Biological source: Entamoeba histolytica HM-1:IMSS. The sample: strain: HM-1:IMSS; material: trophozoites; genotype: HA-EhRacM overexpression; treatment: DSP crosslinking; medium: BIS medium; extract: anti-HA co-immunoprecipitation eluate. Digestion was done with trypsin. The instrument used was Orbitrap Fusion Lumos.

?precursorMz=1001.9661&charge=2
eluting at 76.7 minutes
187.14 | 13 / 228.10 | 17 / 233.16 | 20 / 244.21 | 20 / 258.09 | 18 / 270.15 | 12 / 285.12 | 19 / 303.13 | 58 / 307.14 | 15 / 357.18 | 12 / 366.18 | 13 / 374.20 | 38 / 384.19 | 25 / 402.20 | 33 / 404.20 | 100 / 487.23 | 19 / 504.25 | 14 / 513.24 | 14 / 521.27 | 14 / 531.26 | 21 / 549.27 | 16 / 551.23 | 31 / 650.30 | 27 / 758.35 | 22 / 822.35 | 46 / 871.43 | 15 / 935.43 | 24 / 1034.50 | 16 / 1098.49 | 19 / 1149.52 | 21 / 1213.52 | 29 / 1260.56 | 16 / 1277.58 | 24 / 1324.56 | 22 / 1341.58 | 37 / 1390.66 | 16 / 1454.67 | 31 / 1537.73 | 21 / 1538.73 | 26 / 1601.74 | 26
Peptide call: SSAGVFIQDYLGDVM(ox)PC(cam)K
How sure: 0.99
Also possible: none found
Chemical formula: C87H135N21O29S2
Mass error: +0.0 ppm
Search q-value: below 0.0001
Protein's organism: Entamoeba histolytica
Order not shown by the fragments: S1-G4, G12-D13, C17-K18
Peak assignments:
228.10  b3-H2O
258.09  int PC(cam)
285.12  b4-H2O
303.13  b4
307.14  y2
357.18  int IQD
374.20  a5
384.19  b5-H2O
402.20  b5
404.20  y3
487.23  y4-CH4SO
504.25  int FIQD
521.27  a6
531.26  b6-H2O
549.27  b6
551.23  y4
650.30  y5
758.35  y7-CH4SO
822.35  y7
871.43  y8-CH4SO
935.43  y8
1034.50  y9-CH4SO
1098.49  y9
1149.52  y10-CH4SO
1213.52  y10
1277.58  y11-CH4SO
1324.56  y11-NH3
1341.58  y11
1390.66  y12-CH4SO
1454.67  y12
1537.73  y13-CH4SO
1538.73  y13-CH4SO iso1
1601.74  y13